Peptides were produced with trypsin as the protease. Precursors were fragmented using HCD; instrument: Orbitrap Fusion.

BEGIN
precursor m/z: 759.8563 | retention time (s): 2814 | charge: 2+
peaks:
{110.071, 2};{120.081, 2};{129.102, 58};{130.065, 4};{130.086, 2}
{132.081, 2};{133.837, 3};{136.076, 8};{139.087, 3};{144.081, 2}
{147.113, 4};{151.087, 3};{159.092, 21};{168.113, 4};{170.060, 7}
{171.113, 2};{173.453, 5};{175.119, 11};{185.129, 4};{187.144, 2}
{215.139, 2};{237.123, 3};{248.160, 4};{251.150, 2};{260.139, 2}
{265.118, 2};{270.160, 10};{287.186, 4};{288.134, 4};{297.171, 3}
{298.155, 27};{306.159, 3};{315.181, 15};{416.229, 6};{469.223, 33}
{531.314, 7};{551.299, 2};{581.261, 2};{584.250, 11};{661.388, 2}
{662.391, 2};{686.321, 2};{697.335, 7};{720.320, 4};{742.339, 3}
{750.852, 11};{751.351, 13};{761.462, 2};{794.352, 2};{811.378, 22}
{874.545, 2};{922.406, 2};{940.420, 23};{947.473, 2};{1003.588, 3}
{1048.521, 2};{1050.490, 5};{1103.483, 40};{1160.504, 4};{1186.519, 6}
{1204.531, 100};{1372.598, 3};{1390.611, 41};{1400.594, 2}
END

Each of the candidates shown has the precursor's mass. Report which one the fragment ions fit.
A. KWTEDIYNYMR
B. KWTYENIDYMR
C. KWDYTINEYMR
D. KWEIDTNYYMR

Choice B (KWTYENIDYMR).

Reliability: confident
Identified fragments:
- y1 +R, 175.119
- y2 +M, 306.159
- y3 +Y, 469.223
- y4 +D, 584.250
- y5 +I, 697.335
- y6 +N, 811.378
- y7 +E, 940.420
- y8 +Y, 1103.483
- y9 +T, 1204.531
- y10 +W, 1390.611
- b2 +KW, 315.181
- b3 +T, 416.229
- b8, 1050.490
- y6-NH3, 794.352
- y7-H2O, 922.406
- y9-H2O, 1186.519
- y10-H2O, 1372.598
- b2-H2O, 297.171
- b2-NH3, 298.155
- a2, 287.186
- precursor-H2O 2+, 750.852
- precursor-NH3 2+, 751.351
- int TY-CO, 237.123
- int WT-CO, 260.139
- int TY, 265.118
- int WT, 288.134
- immonium Y, 136.076
- immonium W, 159.092